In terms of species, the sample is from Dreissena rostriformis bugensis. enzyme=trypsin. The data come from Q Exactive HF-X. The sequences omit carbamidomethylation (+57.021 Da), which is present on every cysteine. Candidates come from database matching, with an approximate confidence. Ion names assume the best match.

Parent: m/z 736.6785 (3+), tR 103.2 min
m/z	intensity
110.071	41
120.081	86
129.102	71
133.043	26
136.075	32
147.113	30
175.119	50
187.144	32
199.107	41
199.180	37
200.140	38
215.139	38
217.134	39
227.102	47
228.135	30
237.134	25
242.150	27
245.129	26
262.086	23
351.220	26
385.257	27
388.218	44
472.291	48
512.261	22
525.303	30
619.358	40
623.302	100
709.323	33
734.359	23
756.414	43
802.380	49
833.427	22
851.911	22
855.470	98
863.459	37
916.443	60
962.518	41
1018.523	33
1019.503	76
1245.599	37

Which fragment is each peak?
* 110.07 = H immonium
* 120.08 = F immonium
* 133.04 = C(cam) immonium
* 175.12 = y(1)
* 217.13 = a(2)
* 228.14 = y(4)-NH3++
* 245.13 = b(2)
* 385.26 = y(3)
* 472.29 = y(4)
* 619.36 = y(5)
* 709.32 = y(11)++
* 756.41 = y(6)
* 802.38 = y(13)++
* 851.91 = y(14)++
* 916.44 = y(7)

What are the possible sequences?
{"FPTCVSVNNCICHFSPLR": "high"}